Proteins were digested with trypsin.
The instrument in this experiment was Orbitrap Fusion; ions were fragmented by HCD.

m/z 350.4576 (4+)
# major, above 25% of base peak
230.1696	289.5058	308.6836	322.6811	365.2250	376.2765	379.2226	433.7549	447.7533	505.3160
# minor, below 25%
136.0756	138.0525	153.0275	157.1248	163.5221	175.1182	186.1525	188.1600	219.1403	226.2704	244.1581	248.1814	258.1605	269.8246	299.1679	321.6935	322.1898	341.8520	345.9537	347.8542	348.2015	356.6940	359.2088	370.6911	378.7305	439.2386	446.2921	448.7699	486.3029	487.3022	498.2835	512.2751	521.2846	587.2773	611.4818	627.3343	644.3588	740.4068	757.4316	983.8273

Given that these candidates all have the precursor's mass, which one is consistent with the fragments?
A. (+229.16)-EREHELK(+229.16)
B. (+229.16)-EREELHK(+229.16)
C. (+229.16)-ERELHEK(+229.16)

(+229.16)-ERELHEK(+229.16), candidate C.

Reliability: very strong, 99%
Ion assignments: cleaved tag 230.1696, y2-18(2+) 244.1581, b2(2+) 258.1605, y3(2+) 321.6935, b3(2+) 322.6811, b6(3+) 341.8520, precursor-18(4+) 345.9537, b1 359.2088, y1 376.2765, b4(2+) 379.2226, y5-18(2+) 433.7549, b5-17(2+) 439.2386, b5(2+) 447.7533, y2-18 487.3022, b2-17 498.2835, y2 505.3160, b6(2+) 512.2751, b3-17 627.3343, b3 644.3588, b4-17 740.4068, b4 757.4316